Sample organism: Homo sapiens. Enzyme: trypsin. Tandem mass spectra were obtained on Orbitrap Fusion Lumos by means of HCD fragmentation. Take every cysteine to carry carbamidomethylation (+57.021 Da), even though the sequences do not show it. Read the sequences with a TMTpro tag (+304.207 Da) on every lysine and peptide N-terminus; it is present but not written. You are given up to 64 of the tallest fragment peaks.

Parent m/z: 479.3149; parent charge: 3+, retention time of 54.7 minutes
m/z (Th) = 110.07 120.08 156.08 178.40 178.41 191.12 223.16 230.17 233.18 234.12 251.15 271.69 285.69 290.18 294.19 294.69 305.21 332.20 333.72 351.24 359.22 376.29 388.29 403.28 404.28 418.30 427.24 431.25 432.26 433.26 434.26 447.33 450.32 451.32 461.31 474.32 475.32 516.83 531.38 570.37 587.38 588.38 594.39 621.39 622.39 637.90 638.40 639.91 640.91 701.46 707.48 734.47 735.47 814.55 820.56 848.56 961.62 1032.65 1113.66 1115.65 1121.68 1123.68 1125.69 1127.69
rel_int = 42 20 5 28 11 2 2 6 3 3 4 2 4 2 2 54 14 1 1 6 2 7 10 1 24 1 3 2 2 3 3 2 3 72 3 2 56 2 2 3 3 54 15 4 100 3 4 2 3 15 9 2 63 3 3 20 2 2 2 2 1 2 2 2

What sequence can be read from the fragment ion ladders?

The 3+ precursor at m/z 479.3149 corresponds to a neutral mass of 1434.923 Da.

y ladder, starting at 19.018 for water plus a proton, read from the C-terminus:
y1 451.32: +432.30 = K(+304.21)
y2 588.38: +137.06 = H
y3 701.46: +113.08 = L/I
y4 814.55: +113.09 = L/I
y5 961.62: +147.07 = F
y6 1032.65: +71.03 = A
The last y ion falls 403.28 short of MH+, which corresponds to V with the terminal +304.21

Stepping through the b ions from the N-terminus, beginning from a proton (1.007):
b1 404.28: +403.27 = V with the terminal +304.21
b2 475.32: +71.04 = A
b3 622.39: +147.07 = F
b4 735.47: +113.08 = L/I
b5 848.56: +113.09 = L/I
The gap from the last b ion to the whole peptide (MH+, less water) is 569.36, which corresponds to a gap, perhaps H + K(+304.21)

The peptide matched here is VAFLLHK; its mass is calculated as 1434.921 Da. Note that the steps do not separate L from I.

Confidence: almost certain
Labelled peaks: 110.07 (immonium H), 120.08 (immonium F), 223.16 (internal LH-28), 251.15 (internal LH), 294.69 (y2^2), 305.21 (tag ion), 332.20 (internal AFL), 351.24 (y3^2), 376.29 (a1), 404.28 (b1), 447.33 (a2), 451.32 (y1), 475.32 (b2), 516.83 (y6^2), 570.37 (y2-18), 588.38 (y2), 594.39 (a3), 622.39 (b3), 701.46 (y3), 707.48 (a4), 735.47 (b4), 814.55 (y4), 820.56 (a5), 848.56 (b5), 961.62 (y5), 1032.65 (y6)